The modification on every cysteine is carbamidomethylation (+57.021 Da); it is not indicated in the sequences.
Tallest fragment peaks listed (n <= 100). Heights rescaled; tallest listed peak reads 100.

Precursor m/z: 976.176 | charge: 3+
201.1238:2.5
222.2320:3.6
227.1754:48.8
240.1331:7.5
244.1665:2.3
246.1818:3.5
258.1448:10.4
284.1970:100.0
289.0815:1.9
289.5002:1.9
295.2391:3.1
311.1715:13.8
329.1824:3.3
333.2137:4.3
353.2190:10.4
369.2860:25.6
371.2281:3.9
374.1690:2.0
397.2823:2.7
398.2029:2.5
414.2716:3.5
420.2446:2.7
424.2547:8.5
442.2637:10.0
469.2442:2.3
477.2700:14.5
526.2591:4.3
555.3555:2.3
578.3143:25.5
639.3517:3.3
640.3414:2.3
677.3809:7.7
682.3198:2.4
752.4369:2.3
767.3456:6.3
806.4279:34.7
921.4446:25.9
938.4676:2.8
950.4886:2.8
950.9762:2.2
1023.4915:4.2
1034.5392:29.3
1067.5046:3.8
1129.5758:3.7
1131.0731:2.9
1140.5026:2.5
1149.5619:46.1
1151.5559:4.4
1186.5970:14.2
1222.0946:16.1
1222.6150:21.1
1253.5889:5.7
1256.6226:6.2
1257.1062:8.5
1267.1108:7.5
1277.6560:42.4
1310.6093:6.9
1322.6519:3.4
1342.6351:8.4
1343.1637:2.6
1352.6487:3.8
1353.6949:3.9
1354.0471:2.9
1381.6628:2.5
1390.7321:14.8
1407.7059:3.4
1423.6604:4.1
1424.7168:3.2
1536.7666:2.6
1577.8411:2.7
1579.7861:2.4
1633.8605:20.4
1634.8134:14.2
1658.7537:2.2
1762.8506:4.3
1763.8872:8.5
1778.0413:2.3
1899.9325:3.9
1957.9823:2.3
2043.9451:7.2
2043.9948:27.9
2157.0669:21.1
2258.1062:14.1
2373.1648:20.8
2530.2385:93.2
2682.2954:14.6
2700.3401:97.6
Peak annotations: 246.1818 y2 +VK, 333.2137 y3 +S, 420.2446 y4 +S, 477.2700 y5 +G, 578.3143 y6 +T, 677.3809 y7 +V, 806.4279 y8 +E, 921.4446 y9 +D, 1034.5392 y10 +I, 1149.5619 y11 +D, 1277.6560 y12 +K, 1390.7321 y13 +I, 1633.8605 y15 +GW, 1762.8506 y16 +E, 1899.9325 y17 +H, 950.4886 y17^2, 2043.9948 y19 +GS, 2157.0669 y20 +L, 2258.1062 y21 +T, 1129.5758 y21^2, 1186.5970 y22^2 +N, 1222.0946 y23^2 +A, 2530.2385 y24 +S, 2700.3401 y26 +GL, 227.1754 b2 +LI, 284.1970 b3 +G, 397.2823 b4 +L, 555.3555 b6 +SA, 1536.7666 b15, 1256.6226 y24-18^2, 1257.1062 y24-17^2, 2682.2954 y26-18, 752.4369 b8-18, 938.4676 b18-17^2, 369.2860 a4, 201.1238 LS internal, 240.1331 GLS-18 internal, 258.1448 GLS internal, 311.1715 NTL-18 internal, 329.1824 NTL internal, 371.2281 IGLS internal, 374.1690 SANT internal
Assignment: LIGLSANTLGSHEGWIKDIDEVTGSSVK
ID confidence: firm
Molecular formula: C128H208N34O44
Calculated mass: 2925.5084 Da
Backbone bonds with an ion: 23 of 27
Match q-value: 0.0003
Protein match: Thioredoxin domain-containing protein (BJF96_g930, A0A2J8EDF3)
Protein's organism: Verticillium dahliae
Precursor neutral mass: 2925.506 Da
Residues whose order the peaks leave open: G10-S11, G14-W15, V27-K28

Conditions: Origin (species): Verticillium dahliae JR2. Conditions of this sample: strain: JR2; material: mycelium; medium: potato dextrose medium; time: 72 h growth; extract: GFP-Trap affinity pull-down. The proteins underwent trypsin digestion. Measured on Q Exactive HF. The software merged each recognised isotope cluster into one peak at charge 1.